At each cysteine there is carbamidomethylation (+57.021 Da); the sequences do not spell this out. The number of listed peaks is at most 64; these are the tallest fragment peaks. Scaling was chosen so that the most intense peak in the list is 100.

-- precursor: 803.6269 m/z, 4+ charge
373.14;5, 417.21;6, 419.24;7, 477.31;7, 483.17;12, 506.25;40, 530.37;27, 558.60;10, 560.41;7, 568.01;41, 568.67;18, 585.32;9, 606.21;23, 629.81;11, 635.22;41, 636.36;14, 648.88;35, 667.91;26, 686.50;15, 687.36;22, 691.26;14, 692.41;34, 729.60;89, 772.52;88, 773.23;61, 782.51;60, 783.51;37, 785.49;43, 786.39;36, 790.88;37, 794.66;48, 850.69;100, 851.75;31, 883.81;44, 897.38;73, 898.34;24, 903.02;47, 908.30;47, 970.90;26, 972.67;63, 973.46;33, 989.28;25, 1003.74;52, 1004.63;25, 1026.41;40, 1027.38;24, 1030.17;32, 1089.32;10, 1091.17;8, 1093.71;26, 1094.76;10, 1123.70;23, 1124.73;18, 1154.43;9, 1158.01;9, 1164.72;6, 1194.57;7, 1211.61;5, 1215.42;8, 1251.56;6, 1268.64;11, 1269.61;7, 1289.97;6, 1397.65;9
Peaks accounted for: -
Proposed peptide: not identified

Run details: The sample was obtained from Arabidopsis thaliana. Digestion was done with trypsin. The spectra were recorded on LTQ Orbitrap Velos. Low-resolution MS/MS; allow 0.5 m/z on fragment masses.